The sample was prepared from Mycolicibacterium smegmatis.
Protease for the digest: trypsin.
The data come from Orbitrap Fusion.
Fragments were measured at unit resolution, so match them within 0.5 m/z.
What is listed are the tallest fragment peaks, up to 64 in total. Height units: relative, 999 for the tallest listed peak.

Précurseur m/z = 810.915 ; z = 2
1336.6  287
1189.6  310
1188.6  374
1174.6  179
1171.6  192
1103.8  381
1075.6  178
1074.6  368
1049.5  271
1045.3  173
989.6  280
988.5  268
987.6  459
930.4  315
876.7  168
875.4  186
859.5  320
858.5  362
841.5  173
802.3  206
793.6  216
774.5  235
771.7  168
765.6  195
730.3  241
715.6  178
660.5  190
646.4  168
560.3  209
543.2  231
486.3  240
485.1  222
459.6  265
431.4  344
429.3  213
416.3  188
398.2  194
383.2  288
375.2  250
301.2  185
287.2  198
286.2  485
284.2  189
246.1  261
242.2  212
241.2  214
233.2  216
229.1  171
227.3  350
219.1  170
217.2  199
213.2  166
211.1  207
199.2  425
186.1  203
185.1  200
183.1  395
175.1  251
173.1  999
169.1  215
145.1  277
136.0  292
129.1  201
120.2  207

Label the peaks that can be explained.
246.1 → y2+ +VK
431.4 → y4+ +NA
560.3 → y5+ +E
730.3 → y7+ +AV
859.5 → y8+ +E
930.4 → y9+ +A
987.6 → y10+ +G
1074.6 → y11+ +S
1188.6 → y12+ +N
173.1 → b2+ +TA
286.2 → b3+ +L
129.1 → y1-H2O+
229.1 → y2-NH3+
543.2 → y5-NH3+
841.5 → y8-H2O+
1171.6 → y12-NH3+
145.1 → a2+
120.2 → imm(F)
988.5 → y10+ isotope
1075.6 → y11+ isotope
1189.6 → y12+ isotope

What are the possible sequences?
TALFNSGAEAVENAVK
Estimated confidence: 0.99